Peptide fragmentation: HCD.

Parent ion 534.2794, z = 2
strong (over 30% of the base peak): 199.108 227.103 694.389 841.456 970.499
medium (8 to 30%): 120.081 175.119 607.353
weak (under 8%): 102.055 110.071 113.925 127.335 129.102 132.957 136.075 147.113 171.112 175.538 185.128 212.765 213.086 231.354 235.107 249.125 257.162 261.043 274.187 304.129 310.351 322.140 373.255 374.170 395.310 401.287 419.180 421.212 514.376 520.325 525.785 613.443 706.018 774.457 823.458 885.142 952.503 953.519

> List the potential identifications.
1. PEFSSFVVR	almost certain

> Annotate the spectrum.
102.06 = E immonium; 120.08 = F immonium; 175.12 = y1; 199.11 = a2; 227.10 = b2; 235.11 = int. FS; 257.16 = y2-NH3; 274.19 = y2; 304.13 = int. FSS-H2O; 322.14 = int. FSS; 373.26 = y3; 374.17 = b3; 520.33 = y4; 607.35 = y5; 694.39 = y6; 841.46 = y7; 970.50 = y8

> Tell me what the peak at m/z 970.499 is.
m/z 970.499 = y8; the last 8 residues (EFSSFVVR), charge 1+.

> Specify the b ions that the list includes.
b2 and b3.